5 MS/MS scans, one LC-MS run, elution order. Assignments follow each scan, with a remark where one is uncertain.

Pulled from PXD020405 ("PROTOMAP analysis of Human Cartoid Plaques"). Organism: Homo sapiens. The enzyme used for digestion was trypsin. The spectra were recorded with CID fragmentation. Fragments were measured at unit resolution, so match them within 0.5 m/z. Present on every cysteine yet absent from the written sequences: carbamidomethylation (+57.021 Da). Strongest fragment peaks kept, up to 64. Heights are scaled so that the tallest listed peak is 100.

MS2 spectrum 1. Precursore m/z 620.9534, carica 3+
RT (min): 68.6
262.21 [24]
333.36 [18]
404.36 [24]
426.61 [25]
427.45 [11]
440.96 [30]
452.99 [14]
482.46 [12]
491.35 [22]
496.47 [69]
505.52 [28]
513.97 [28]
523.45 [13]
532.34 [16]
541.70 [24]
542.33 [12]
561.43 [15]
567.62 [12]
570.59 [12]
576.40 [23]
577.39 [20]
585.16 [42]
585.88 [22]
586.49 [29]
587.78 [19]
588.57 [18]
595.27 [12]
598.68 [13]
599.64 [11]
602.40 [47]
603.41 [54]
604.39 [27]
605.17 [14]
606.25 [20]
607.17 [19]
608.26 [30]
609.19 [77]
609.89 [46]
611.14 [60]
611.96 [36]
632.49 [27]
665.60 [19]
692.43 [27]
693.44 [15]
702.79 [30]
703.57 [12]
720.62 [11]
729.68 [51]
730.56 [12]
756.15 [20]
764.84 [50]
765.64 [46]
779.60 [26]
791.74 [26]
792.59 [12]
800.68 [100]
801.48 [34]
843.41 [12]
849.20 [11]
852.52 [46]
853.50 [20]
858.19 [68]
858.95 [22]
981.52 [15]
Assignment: RYK[Acetyl]AAFTECCQAADK 0.75 / another sequence or form 0.25
Fragment assignments: 262.21 y2, 333.36 y3, 404.36 y4, 440.96 b7++, 491.35 y8++, 496.47 b8-H2O++, 505.52 b8++, 532.34 y5, 561.43 b4, 585.16 b9++, 632.49 b5, 665.60 b10++, 692.43 y6, 693.44 y6 isotope, 729.68 b11++, 764.84 b12++, 779.60 b6, 800.68 b13++, 852.52 y7, 853.50 y7 isotope, 858.19 b14++, 981.52 y8

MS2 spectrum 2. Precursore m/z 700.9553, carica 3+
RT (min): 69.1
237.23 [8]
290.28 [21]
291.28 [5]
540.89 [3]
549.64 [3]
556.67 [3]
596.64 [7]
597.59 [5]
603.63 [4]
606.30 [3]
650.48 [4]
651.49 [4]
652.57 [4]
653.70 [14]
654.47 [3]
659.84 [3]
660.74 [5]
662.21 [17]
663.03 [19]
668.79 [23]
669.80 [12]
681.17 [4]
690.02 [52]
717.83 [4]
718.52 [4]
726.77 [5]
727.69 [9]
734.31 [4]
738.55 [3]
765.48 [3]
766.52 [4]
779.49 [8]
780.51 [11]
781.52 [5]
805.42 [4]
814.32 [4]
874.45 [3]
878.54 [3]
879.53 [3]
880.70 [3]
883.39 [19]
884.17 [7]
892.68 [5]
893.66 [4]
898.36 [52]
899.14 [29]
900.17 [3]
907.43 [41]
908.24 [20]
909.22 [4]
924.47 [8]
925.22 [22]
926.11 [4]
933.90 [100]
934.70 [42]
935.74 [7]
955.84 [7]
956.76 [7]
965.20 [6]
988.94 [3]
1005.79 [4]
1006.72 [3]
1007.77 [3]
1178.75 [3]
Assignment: VHTECCHGDLLECAD[Methyl]DR 0.15 / VHTECCHGDLLECADD[Methyl]R 0.15 / VHTECCHGDLLECADDR[Methyl] 0.05 / another sequence or form 0.65
Fragment assignments (first sequence): 237.23 b2, 290.28 y2, 650.48 y5, 662.21 b11++ or y16-H2O+++, 779.49 y6, 892.68 y7, 924.47 b7

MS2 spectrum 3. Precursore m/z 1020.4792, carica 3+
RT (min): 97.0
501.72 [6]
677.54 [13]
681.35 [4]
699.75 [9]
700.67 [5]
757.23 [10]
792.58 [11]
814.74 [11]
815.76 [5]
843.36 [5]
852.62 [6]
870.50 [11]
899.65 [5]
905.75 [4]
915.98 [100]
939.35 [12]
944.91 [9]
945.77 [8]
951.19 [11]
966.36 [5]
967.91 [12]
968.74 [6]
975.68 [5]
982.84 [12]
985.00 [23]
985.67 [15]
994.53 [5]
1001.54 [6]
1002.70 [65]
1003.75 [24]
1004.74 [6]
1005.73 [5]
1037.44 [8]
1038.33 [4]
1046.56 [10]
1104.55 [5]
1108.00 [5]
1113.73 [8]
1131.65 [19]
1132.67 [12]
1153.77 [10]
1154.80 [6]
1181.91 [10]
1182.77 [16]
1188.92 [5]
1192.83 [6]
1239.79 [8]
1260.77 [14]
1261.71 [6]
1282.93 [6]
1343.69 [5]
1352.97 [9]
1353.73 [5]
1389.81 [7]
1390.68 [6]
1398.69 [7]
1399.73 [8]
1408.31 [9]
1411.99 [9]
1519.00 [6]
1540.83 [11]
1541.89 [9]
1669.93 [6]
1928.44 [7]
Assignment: LLQIIDRDGEEEEEEEEPLDESSVKK via the M+1 peak 0.50 / LLQ[Deamidated]IIDRDGEEEEEEEEPLDESSVKK 0.20 / LLQIIDR[Deamidated]DGEEEEEEEEPLDESSVKK 0.10 / another sequence or form 0.20
Fragment assignments (first sequence): 677.54 y6, 792.58 y7, 852.62 b7, 905.75 y8, 982.84 y25+++, 985.67 y9-NH3, 1002.70 y9, 1003.75 y9 isotope, 1046.56 y18++, 1113.73 y10-H2O, 1131.65 y10, 1132.67 y10 isotope, 1153.77 b10, 1154.80 b10 isotope, 1181.91 y20++, 1239.79 y21++, 1260.77 y11, 1261.71 y11 isotope, 1282.93 b11, 1352.97 y23++, 1389.81 y12, 1390.68 y12 isotope, 1411.99 b12, 1519.00 y13, 1540.83 b13, 1541.89 b13 isotope, 1669.93 b14

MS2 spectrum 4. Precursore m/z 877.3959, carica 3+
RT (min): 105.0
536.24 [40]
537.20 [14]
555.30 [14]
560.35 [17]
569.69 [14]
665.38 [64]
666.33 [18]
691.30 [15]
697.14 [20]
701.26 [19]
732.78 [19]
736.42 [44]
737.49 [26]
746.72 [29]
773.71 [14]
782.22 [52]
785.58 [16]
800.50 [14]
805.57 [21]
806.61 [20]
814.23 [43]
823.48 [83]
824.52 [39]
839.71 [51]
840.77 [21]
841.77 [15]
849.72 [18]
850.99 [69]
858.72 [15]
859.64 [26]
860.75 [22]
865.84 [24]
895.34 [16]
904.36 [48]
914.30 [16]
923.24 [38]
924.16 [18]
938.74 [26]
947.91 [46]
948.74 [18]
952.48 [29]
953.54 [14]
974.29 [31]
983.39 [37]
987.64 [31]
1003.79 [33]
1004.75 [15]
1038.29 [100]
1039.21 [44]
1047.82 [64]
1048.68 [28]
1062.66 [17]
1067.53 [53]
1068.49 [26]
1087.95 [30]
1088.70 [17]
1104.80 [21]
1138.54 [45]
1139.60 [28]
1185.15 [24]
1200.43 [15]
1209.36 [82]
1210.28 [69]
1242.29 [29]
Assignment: no confident match

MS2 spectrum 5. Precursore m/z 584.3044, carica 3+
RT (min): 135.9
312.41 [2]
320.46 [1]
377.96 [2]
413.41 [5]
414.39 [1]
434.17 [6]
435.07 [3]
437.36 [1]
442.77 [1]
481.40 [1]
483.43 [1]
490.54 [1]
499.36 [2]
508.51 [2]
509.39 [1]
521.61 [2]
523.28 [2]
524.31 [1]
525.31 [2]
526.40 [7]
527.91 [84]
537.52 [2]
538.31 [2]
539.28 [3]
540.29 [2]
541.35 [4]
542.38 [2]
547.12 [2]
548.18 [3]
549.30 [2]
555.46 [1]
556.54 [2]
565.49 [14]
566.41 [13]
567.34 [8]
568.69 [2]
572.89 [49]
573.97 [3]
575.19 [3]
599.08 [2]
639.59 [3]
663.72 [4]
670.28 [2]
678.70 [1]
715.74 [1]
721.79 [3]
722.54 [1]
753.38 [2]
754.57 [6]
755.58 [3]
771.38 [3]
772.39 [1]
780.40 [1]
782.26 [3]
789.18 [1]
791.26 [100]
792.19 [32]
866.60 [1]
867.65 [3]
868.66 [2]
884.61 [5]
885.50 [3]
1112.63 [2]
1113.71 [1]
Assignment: GLGT[Dehydrated]DEDTIIDIITHR 0.45 / GLGTD[Dehydrated]EDTIIDIITHR 0.30 / GLGTDE[Dehydrated]DTIIDIITHR 0.10 / another sequence or form 0.15
Fragment assignments (first sequence): 413.41 y3, 414.39 y3 isotope, 499.36 b10++, 526.40 y4, 527.91 y14+++, 541.35 y9++, 565.49 y15+++, 639.59 y5, 663.72 y11++, 754.57 y6, 755.58 y6 isotope, 771.38 b8, 772.39 b8 isotope, 791.26 y14++, 867.65 y7, 868.66 y7 isotope, 884.61 b9, 885.50 b9 isotope, 1112.63 b11, 1113.71 b11 isotope